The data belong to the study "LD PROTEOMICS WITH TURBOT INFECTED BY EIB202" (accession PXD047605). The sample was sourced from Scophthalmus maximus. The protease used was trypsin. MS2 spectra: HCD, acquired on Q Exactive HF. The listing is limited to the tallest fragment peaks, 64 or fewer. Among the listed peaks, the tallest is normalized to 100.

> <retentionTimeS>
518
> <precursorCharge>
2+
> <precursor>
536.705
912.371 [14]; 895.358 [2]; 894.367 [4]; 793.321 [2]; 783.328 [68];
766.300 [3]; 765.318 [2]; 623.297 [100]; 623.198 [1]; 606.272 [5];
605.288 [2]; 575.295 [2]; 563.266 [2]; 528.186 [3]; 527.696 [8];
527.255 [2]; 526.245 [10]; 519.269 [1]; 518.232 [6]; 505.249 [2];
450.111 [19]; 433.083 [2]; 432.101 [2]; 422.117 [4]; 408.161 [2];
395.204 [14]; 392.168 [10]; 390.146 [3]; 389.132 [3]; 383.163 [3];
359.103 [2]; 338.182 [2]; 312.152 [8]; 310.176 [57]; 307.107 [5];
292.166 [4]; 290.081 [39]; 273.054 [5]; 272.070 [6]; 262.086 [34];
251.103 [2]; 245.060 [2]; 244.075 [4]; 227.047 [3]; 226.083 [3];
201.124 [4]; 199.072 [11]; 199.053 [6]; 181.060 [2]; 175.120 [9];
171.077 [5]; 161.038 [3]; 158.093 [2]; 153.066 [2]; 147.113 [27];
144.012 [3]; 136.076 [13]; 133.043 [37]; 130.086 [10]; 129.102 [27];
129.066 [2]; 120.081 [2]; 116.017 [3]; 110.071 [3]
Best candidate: C[Carbamidomethyl]EC[Carbamidomethyl]PMGYR, 99%
Theoretical neutral mass: 1071.3936 Da | Stretches of unproven order: none
Peaks accounted for:
133.043  a1
136.076  Y immonium
158.093  y1-NH3
175.120  y1
262.086  a2
272.070  b2-H2O
290.081  b2
312.152  y5++
338.182  y2
389.132  int C[Carbamidomethyl]PM
392.168  y6++
395.204  y3
422.117  a3
432.101  b3-H2O
450.111  b3
526.245  y4
527.696  prec-H2O++
528.186  prec-NH3++
606.272  y5-NH3
623.297  y5
766.300  y6-NH3
783.328  y6
894.367  y7-H2O
912.371  y7